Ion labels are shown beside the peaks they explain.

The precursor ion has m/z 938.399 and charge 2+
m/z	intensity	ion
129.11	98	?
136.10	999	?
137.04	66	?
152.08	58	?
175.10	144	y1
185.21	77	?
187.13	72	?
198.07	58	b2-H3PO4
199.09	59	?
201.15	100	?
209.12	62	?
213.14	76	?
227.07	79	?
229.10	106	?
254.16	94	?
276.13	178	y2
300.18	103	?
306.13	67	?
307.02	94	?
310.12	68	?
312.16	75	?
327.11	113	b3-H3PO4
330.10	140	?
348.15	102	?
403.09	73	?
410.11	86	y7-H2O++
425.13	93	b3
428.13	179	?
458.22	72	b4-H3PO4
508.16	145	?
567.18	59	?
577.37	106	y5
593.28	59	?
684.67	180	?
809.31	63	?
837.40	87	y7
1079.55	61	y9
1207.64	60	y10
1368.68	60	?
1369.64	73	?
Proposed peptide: S(+79.97)QEMLQNQFIGEDTR (prob. 0.99)
Elemental formula: C74H119N22O31PS; Calculated mass: 1874.7870 Da; Intensity explained: 23%; Backbone bonds with an ion: 7 of 14; Source protein: Bone morphogenetic protein receptor type-2 (Bmpr2, O35607); Taxon: Mus musculus; Precursor neutral mass: 1874.783 Da; Residues the ladder does not order: S1-E3, M4-L5, N7-Q8, F9-I10, G11-D13

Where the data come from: Derived from Mus musculus. Acquired on Orbitrap Fusion Lumos. Fragment masses are of low resolution, good to about 0.5 m/z.